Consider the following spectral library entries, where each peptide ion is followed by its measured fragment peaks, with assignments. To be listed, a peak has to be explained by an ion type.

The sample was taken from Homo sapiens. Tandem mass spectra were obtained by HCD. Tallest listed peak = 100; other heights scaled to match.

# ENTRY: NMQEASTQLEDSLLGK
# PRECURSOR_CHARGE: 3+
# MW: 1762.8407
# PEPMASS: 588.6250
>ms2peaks
- pk 129.103 38 (y1-H2O)
- pk 130.087 6 (y1-NH3)
- pk 147.114 11 (y1)
- pk 186.125 11 (y2-H2O)
- pk 187.109 6 (y2-NH3)
- pk 204.136 86 (y2)
- pk 212.104 10 (TQ-H2O internal)
- pk 215.140 11 (LE-CO internal)
- pk 218.097 29 (a2)
- pk 229.065 6 (b2-NH3)
- pk 230.115 11 (TQ internal)
- pk 240.100 7 (QE-H2O internal)
- pk 243.136 6 (LE internal)
- pk 246.092 21 (b2)
- pk 258.111 37 (QE internal)
- pk 298.142 23 (DSL-H2O internal)
- pk 311.136 10 (QEA-H2O internal)
- pk 316.153 10 (DSL internal)
- pk 317.220 69 (y3)
- pk 329.149 30 (QEA internal)
- pk 357.126 9 (b3-NH3)
- pk 374.150 30 (b3)
- pk 389.154 8 (MQE internal)
- pk 430.306 9 (y4)
- pk 445.199 6 (LEDS internal)
- pk 503.199 34 (b4)
- pk 517.337 58 (y5)
- pk 556.228 7 (b5-H2O)
- pk 574.233 29 (b5)
- pk 632.366 84 (y6)
- pk 643.255 9 (b6-H2O)
- pk 644.243 7 (b6-NH3)
- pk 743.403 21 (y7-H2O)
- pk 761.409 100 (y7)
- pk 874.497 64 (y8)
- pk 985.518 10 (y9-NH3)
$$$$
Confidence in the match: high, 99%

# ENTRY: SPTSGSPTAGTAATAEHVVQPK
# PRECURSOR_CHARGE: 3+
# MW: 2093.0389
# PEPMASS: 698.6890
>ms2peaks
- pk 110.072 7 (imm(H))
- pk 157.097 52 (a2)
- pk 171.112 18 (PT-CO internal)
- pk 181.097 7 (PT-H2O internal)
- pk 185.092 49 (b2)
- pk 199.107 22 (PT internal)
- pk 244.166 86 (y2)
- pk 268.128 23 (b3-H2O)
- pk 286.139 22 (b3)
- pk 354.213 25 (y6^2+)
- pk 355.160 12 (b4-H2O)
- pk 372.224 14 (y3)
- pk 373.171 7 (b4)
- pk 412.182 22 (b5-H2O)
- pk 430.191 13 (b5)
- pk 471.291 20 (y4)
- pk 499.217 28 (b6-H2O)
- pk 517.226 23 (b6)
- pk 570.360 13 (y5)
- pk 654.849 15 (y13^2+)
- pk 669.673 24 (y21^3+)
- pk 681.361 7 (y14-H2O^2+)
- pk 690.360 22 (y14^2+)
- pk 693.020 18 (precursor-NH3^3+)
- pk 707.425 29 (y6)
- pk 780.408 20 (y16-H2O^2+)
- pk 780.909 24 (y16-NH3^2+)
- pk 789.417 92 (y16^2+)
- pk 789.918 100 (y16^2+ M+1)
- pk 832.928 14 (y17^2+)
- pk 836.458 27 (y7)
- pk 852.441 13 (y18-H2O^2+)
- pk 861.446 31 (y18^2+)
- pk 904.957 27 (y19^2+)
- pk 907.493 29 (y8)
- pk 926.434 11 (b11-H2O)
- pk 955.491 23 (y20^2+)
- pk 955.987 33 (y20^2+ M+1)
- pk 1008.549 41 (y9)
- pk 1079.580 30 (y10)
- pk 1150.627 28 (y11)
- pk 1308.689 21 (y13)
- pk 1379.738 12 (y14)
$$$$
Confidence in the match: high, 99%